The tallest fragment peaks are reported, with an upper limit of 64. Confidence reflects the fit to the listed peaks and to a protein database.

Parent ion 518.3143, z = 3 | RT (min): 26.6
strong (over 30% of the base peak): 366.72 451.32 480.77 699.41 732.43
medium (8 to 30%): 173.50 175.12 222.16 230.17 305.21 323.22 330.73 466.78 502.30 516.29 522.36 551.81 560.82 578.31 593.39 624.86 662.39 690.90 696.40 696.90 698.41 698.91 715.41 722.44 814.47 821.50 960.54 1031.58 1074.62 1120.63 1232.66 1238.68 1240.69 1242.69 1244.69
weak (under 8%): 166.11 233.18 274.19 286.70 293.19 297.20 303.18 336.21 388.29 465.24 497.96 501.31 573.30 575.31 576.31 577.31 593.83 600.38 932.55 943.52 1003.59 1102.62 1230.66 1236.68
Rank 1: (+304.21)-RGVDVEAAK(+304.21)
ID confidence: 0.99
Formula: C55[13C]14H119N15[15N]4O20
Calculated mass: 1551.9230 Da
Precursor error: -1.2 ppm
Explained intensity: 48%
Bond coverage: 5 of 8
From protein: Protein phosphatase 1 regulatory subunit (Ppp1r12c, A0A0G2K4R1)
Neutral mass: 1551.921 Da
Peak annotations: 366.72 b4++, 480.77 b6++, 451.32 y1, 732.43 b4, 715.41 b4-NH3, 522.36 y2, 593.39 y3, 305.21 whole tag, 821.50 y5, 516.29 b7++, 960.54 b6, 1074.62 y8-H2O, 1031.58 b7, 551.81 b8++, 722.44 y4, 814.47 b5-NH3, 1003.59 a7, 1102.62 b8, 600.38 b3-NH3, 932.55 a6, 943.52 b6-NH3, 297.20 y3++, 501.31 b2-NH3

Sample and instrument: The sample was obtained from Rattus norvegicus. The sample: material: whole brain. Enzymatic digestion was performed using trypsin. Tandem mass spectra were obtained on Orbitrap Fusion by means of HCD fragmentation.